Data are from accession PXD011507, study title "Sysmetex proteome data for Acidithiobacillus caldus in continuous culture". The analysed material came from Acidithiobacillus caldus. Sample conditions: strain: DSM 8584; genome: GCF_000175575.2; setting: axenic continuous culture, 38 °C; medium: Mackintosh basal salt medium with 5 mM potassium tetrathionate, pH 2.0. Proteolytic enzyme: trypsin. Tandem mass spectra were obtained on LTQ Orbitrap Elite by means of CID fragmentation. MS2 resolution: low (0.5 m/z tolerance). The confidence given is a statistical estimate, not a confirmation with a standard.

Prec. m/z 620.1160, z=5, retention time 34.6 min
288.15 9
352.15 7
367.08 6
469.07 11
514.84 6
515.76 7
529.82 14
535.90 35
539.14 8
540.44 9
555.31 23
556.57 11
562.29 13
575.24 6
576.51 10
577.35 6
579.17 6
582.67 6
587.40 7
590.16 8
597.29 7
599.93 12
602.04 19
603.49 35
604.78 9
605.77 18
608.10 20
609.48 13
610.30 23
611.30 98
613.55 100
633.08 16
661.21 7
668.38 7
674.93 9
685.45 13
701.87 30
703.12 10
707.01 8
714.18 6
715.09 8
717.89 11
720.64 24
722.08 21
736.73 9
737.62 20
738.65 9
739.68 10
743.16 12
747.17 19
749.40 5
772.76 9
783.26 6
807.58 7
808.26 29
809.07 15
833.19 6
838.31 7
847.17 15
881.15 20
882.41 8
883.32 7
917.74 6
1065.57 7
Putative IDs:
#1 KAQEPANLSHSTIDAEAKPVKESESVHHG (prob. 0.90)
Chemical formula: C131H210N40O47
Theoretical neutral mass: 3095.5272 Da
Precursor error: +5.3 ppm
Backbone bonds with an ion: 5 of 28
Protein match: Sec-independent protein translocase protein TatA (tatA, A0A1E7YMD3)
Location: 50-78
Taxon: Acidithiobacillus caldus
Observed mass: 3095.544 Da
Annotated peaks:
y11^2+ 603.49
y13^2+ 703.12
y15^3+ 535.90
b12^2+ 633.08
b14^2+ 747.17
b16^2+ 847.17
b17^2+ 882.41
a6 597.29
y8 or y25^3+ 881.15